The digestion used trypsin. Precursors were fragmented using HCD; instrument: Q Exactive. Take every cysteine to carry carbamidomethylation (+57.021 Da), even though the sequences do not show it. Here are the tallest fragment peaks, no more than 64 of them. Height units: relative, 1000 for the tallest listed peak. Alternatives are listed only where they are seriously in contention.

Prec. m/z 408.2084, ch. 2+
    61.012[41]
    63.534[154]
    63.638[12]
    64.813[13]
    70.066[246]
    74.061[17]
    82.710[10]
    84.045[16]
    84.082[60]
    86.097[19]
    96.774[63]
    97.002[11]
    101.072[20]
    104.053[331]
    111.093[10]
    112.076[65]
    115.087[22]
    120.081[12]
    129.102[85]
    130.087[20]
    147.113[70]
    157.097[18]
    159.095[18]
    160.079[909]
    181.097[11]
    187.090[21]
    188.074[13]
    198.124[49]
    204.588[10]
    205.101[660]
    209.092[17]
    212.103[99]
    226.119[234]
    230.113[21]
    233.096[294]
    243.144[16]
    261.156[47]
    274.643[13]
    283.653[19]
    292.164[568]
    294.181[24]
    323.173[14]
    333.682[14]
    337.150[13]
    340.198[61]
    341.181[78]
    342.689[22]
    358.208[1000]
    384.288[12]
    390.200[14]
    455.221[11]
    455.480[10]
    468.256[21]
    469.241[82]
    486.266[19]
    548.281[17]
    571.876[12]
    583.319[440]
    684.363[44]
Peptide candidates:
1. MTPQPNK | high, 99%
Modifications: none
Formula: C34H58N10O11S
Cleavages seen: 6 of 6
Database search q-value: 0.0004
Explained peaks:
    61.012[41] "unassigned"
    63.534[154] "unassigned"
    63.638[12] "unassigned"
    64.813[13] "unassigned"
    70.066[246] "immonium P"
    74.061[17] "immonium T"
    82.710[10] "unassigned"
    84.045[16] "immonium Q-NH3"
    84.082[60] "immonium K-NH3"
    86.097[19] "unassigned"
    96.774[63] "unassigned"
    97.002[11] "unassigned"
    101.072[20] "immonium Q"
    104.053[331] "immonium M"
    111.093[10] "unassigned"
    112.076[65] "unassigned"
    115.087[22] "unassigned"
    120.081[12] "unassigned"
    129.102[85] "y1-H2O"
    130.087[20] "y1-NH3"
    147.113[70] "y1"
    157.097[18] "unassigned"
    159.095[18] "unassigned"
    160.079[909] "unassigned"
    181.097[11] "unassigned"
    187.090[21] "unassigned"
    188.074[13] "unassigned"
    198.124[49] "int PQ-CO"
    204.588[10] "unassigned"
    205.101[660] "a2"
    209.092[17] "unassigned"
    212.103[99] "int PN"
    226.119[234] "int PQ"
    230.113[21] "unassigned"
    233.096[294] "b2"
    243.144[16] "y2-H2O"
    261.156[47] "y2"
    274.643[13] "unassigned"
    283.653[19] "y5-NH3(2+)"
    292.164[568] "y5(2+)"
    294.181[24] "unassigned"
    323.173[14] "int PQP"
    333.682[14] "y6-H2O(2+)"
    337.150[13] "unassigned"
    340.198[61] "y3-H2O"
    341.181[78] "y3-NH3"
    342.689[22] "y6(2+)"
    358.208[1000] "y3"
    384.288[12] "unassigned"
    390.200[14] "unassigned"
    455.221[11] "unassigned"
    455.480[10] "unassigned"
    468.256[21] "y4-H2O"
    469.241[82] "y4-NH3"
    486.266[19] "y4"
    548.281[17] "unassigned"
    571.876[12] "unassigned"
    583.319[440] "y5"
    684.363[44] "y6"